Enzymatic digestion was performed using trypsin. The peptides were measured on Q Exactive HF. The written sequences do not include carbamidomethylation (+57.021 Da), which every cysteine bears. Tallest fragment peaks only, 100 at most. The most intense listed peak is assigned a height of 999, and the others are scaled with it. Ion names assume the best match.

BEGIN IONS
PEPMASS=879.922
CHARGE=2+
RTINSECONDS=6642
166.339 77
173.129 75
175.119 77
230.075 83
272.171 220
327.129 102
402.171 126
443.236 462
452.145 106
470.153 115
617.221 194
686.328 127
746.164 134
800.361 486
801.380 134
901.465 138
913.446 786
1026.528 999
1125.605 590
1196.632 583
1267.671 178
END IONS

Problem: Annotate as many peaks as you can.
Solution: y9 at 1026.528; y8 at 913.446; y10 at 1125.605; y11 at 1196.632; y7 at 800.361; y4 at 443.236; y2 at 272.171; b6-NH3 at 617.221; y12 at 1267.671; int. DN at 230.075; y1 at 175.119

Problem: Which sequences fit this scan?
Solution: FDDNAAVIINQDGNPR (very strong)

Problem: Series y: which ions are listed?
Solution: y1, y2, y4, y7, y8, y9, y10, y11 and y12.